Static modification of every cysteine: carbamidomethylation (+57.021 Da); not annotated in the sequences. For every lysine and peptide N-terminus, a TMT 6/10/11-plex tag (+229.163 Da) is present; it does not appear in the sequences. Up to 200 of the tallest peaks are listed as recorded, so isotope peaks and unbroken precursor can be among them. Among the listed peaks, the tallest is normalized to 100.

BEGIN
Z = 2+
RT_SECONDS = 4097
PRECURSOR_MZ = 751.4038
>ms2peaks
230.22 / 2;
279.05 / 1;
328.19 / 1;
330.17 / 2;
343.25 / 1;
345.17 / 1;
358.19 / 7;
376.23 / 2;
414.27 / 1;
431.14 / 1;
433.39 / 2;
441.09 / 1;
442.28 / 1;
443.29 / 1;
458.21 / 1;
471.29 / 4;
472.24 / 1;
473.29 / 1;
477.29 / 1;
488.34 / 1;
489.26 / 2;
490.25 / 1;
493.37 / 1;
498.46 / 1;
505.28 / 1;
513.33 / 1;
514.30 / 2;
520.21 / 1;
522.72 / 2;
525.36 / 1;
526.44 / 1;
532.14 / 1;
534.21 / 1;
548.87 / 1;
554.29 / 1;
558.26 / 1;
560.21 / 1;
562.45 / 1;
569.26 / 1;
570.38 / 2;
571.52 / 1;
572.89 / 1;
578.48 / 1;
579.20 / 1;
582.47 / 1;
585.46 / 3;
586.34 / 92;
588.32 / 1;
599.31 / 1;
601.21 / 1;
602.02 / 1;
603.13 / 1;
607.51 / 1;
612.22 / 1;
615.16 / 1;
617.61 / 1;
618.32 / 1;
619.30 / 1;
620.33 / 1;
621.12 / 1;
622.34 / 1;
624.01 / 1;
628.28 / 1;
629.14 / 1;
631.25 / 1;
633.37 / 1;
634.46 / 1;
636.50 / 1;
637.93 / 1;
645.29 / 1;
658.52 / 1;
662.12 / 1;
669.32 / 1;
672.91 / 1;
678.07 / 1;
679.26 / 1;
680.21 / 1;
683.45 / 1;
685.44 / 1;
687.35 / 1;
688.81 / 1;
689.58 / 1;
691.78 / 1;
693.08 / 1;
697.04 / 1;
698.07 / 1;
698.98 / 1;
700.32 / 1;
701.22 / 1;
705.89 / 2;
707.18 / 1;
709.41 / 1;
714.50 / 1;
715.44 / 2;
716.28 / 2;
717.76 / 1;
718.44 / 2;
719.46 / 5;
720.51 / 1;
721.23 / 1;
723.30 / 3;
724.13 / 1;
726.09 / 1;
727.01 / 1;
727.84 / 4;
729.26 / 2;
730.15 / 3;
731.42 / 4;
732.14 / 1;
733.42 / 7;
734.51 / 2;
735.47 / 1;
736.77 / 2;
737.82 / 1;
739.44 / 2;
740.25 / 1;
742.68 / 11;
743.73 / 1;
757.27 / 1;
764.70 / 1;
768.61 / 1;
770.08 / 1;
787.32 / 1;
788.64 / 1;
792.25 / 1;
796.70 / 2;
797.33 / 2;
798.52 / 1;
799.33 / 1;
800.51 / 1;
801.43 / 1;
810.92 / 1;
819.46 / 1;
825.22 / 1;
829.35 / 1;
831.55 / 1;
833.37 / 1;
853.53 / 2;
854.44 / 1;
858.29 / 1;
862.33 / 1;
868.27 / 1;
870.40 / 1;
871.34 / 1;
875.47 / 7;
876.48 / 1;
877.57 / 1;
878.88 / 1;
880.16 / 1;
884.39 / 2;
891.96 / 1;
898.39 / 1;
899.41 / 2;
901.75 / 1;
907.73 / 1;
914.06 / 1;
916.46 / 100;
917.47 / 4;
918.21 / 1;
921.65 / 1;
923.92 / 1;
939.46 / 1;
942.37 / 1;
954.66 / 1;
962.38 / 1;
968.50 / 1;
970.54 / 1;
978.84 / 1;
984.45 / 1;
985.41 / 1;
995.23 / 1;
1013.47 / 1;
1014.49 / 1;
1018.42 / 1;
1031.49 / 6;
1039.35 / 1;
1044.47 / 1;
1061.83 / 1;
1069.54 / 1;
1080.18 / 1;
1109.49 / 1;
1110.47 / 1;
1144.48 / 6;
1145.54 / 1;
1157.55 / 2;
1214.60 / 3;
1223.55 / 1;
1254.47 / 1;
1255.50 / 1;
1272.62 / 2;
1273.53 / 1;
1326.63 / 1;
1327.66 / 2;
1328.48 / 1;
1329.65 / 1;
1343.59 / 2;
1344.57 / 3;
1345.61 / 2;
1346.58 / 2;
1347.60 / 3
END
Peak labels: 916.46 is y8 | 1031.49 is y9 | 1144.48 is y10 | 358.19 is b1 | 471.29 is b2 | 586.34 is b3 | 1214.60 is b9 | 1327.66 is b10 | 899.41 is y8-NH3 | 742.68 is precursor-H2O++ | 472.24 is b2 isotope | 917.47 is y8 isotope | 1145.54 is y10 isotope | 1328.48 is b10 isotope
Proposed sequence: QLDPSNCLGIR
Match probability: 0.99
Elemental formula: C60[13C]4H109N18[15N]O20S; Share of listed intensity explained: 56%; Stretches of unproven order: P4-G9

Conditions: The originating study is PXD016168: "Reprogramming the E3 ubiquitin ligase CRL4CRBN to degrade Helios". The sample was taken from Homo sapiens. Sample conditions: run type: fraction series; strain: Jurkat; material: cells; health: T-cell acute lymphoblastic leukemia cell line; time: 4 hours; tmt channels: vehicle (DMSO) x3, ALV1 1 µM, ALV2 1 µM; fraction: 1. Digestion was done with trypsin. Peptides were fragmented with CID and the spectra were recorded on Orbitrap Fusion Lumos. Low-resolution MS/MS; allow 0.5 m/z on fragment masses.